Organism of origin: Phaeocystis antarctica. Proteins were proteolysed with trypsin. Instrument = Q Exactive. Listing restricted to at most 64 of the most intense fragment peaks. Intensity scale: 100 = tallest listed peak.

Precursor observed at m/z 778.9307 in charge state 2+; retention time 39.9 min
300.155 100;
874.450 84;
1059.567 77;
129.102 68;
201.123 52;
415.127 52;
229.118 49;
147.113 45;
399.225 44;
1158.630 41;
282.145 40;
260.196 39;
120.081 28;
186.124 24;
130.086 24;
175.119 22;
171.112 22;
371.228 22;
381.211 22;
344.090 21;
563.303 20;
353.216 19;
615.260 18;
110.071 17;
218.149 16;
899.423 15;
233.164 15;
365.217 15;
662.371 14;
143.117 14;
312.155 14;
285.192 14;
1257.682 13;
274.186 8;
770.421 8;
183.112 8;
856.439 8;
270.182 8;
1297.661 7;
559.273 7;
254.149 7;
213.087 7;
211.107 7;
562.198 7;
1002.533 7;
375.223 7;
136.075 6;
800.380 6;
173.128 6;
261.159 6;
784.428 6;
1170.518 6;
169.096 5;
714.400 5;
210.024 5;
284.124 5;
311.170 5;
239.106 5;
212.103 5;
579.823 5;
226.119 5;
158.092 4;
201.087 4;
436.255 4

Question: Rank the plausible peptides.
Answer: EVAVVGKPDVSTDLK
Estimated confidence: 99%

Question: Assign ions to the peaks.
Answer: 129.102: y1-H2O, 130.086: y1-NH3, 143.117: VA-CO internal, 147.113: y1, 171.112: VA internal, 186.124: GK internal, 201.123: a2, 211.107: b2-H2O, 213.087: PD internal, 229.118: b2, 260.196: y2, 270.182: VAV internal, 282.145: b3-H2O, 285.192: VGK internal, 300.155: b3, 312.155: PDV internal, 371.228: a4, 375.223: y3, 381.211: b4-H2O, 399.225: b4, 563.303: y5, 579.823: y11^2, 615.260: PDVSTD internal, 662.371: y6, 770.421: precursor-NH3^2, 856.439: y8-H2O, 874.450: y8, 1059.567: y10, 1158.630: y11, 1297.661: b13

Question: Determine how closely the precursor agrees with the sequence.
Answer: Calculated m/z: 778.9301; error: +0.7 ppm.

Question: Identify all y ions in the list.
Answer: y1, y2, y3, y5, y6, y8, y10 and y11.

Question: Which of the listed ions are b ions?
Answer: b2, b3, b4 and b13.